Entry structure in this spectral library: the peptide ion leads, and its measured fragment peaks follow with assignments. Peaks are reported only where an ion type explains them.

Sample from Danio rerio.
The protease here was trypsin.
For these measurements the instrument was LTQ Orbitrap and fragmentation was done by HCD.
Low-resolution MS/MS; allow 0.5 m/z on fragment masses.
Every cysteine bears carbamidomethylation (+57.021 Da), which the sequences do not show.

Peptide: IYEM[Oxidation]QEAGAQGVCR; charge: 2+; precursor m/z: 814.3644
747.39 100 <y7> | 818.34 99 <y8> | 947.37 57 <y9> | 1075.54 55 <y10>
249.12 40 <a2> | 491.19 38 <y4> | 619.33 38 <y5> | 948.46 37 <y9+i>
136.15 32 <Y immonium> | 748.42 30 <y7+i> | 819.37 24 <y8+i> | 1076.46 24 <y10+i>
406.13 24 <b3> | 690.33 22 <y6> | 335.23 20 <y2> | 259.15 20 <b2-18>
553.22 18 <b4> | 175.08 18 <y1> | 1333.53 15 <y12-18> | 434.19 13 <y3>
1222.41 13 <y11>
Confidence in the match: 0.99

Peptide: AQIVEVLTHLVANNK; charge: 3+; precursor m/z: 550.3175
200.15 100 <b2> | 725.73 68 <y13(2+)> | 669.13 64 <y12(2+)> | 619.58 52 <y11(2+)>
183.15 51 <b2-17> | 554.97 45 <y10(2+)> | 610.58 32 <y11-18(2+)> | 313.18 29 <b3>
129.15 25 <y1-18> | 446.33 23 <y4> | 505.32 19 <y9(2+)> | 795.44 19 <y7>
896.49 18 <y8> | 1009.57 17 <y9> | 449.12 16 <y8(2+)> | 545.25 15 <y5>
398.33 14 <y7(2+)> | 658.40 13 <y6> | 1010.57 12 <y9+i> | 147.22 10 <y1>
1237.67 10 <y11> | 1108.66 9 <y10> | 496.44 8 <b9(2+) or y9-18(2+)> | 395.23 8 <b4-17>
963.55 5 <a9> | 1220.70 5 <y11-17>
Confidence in the match: 0.99